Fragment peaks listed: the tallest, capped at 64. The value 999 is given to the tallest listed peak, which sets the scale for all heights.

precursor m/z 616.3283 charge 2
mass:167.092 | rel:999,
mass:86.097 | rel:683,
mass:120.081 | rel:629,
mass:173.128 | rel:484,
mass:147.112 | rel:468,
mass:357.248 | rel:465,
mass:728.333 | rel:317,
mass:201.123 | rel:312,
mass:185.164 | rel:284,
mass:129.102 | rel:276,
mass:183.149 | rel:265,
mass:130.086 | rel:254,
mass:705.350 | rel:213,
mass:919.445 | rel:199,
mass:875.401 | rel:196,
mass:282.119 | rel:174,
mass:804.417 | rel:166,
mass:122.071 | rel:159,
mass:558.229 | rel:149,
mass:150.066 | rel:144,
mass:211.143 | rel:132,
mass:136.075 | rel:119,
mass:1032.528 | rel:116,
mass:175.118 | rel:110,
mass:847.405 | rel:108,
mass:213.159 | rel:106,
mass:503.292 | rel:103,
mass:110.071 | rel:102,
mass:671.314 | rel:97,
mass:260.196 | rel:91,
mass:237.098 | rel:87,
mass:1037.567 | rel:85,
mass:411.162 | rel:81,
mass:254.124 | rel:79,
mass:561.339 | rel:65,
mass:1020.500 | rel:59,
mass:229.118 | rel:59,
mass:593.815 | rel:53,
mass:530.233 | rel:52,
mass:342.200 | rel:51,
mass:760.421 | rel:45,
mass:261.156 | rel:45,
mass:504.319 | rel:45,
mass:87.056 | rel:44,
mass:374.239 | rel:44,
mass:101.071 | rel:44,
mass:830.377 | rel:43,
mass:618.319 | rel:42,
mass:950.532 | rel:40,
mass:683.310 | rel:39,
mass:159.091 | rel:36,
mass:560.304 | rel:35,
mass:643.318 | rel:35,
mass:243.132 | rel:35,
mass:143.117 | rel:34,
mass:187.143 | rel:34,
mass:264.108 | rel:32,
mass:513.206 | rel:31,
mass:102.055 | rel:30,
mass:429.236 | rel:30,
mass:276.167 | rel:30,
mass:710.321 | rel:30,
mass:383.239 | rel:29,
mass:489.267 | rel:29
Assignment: H[Carbamidomethyl]SEFIGFPIK - 60%; [Carbamidomethyl]-HSEFIGFPIK - 30%
The doubt is over which residue is modified.
Protein match: Heat shock protein 90 (Q5DK78); Precursor neutral mass: 1230.642 Da
Interpreted peaks (top candidate): a1 (167.092), immonium L/I (86.097), immonium F (120.081), y1 (147.112), y3 (357.248), b6 (728.333), y1-H2O (129.102), internal PI-CO (183.149), y1-NH3 (130.086), b7 (875.401), b2 (282.119), b4 (558.229), internal PI (211.143), a7 (847.405), immonium H (110.071), b5 (671.314), y2 (260.196), y9 (1037.567), b3 (411.162), a2 (254.124), y5 (561.339), a4 (530.233), y4 (504.319), y8 (950.532), a5 (643.318), b2-H2O (264.108), immonium E (102.055), b6-H2O (710.321)

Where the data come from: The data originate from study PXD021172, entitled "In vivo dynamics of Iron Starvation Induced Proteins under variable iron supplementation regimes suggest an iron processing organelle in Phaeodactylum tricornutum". The specimen is from Phaeodactylum tricornutum. Recorded for this sample: material: cells. Digestion was done with trypsin. MS/MS acquired on Q Exactive Plus.